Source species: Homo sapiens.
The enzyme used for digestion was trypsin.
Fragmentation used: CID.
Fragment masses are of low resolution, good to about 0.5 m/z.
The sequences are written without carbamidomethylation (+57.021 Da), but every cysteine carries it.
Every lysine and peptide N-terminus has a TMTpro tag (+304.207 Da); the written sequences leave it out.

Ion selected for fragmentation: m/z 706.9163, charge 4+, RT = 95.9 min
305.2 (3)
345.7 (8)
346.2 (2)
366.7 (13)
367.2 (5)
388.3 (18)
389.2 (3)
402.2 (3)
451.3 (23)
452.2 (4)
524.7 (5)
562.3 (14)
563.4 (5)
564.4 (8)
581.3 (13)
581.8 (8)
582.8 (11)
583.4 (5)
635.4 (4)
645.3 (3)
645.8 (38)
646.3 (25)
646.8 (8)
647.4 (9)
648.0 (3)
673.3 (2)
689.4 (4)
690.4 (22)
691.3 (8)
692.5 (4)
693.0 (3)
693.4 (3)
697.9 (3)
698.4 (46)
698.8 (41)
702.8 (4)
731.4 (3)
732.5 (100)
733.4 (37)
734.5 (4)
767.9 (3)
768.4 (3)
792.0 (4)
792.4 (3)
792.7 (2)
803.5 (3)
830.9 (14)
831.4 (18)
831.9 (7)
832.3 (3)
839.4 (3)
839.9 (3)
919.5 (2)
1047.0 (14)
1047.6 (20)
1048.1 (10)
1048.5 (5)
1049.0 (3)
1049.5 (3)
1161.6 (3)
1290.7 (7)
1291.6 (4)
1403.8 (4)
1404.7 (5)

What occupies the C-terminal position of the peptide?
K = lysine.

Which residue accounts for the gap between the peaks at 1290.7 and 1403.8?
Taking the difference yields 113.1, in agreement with leucine or isoleucine (L/I), residue mass 113.1.

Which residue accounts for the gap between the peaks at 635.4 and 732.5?
A gap of 97.1 fits proline (P), residue mass 97.1.

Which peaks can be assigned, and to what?
732.5 y4; 645.8 b9++; 733.4 y4 M+1; 451.3 y1; 1047.6 b13++; 831.4 b12++; 581.3 b8++; 366.7 y4++; 582.8 y5++; 564.4 y2; 1290.7 b9; 1291.6 b9 M+1; 1403.8 b10; 635.4 y3; 452.2 y1 M+1; 767.9 y8++; 1161.6 b8; 919.5 b6; 673.3 b4-H2O

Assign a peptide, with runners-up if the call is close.
LTGDVEELEIQEKPALK
How sure: very high

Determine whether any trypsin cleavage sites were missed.
Missed cleavages: none.

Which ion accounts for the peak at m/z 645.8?
Ion b9++ is the peak at m/z 645.8: the first 9 residues (LTGDVEELE), charge 2+.

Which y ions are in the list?
y1, y2, y3, y4, y5 and y8.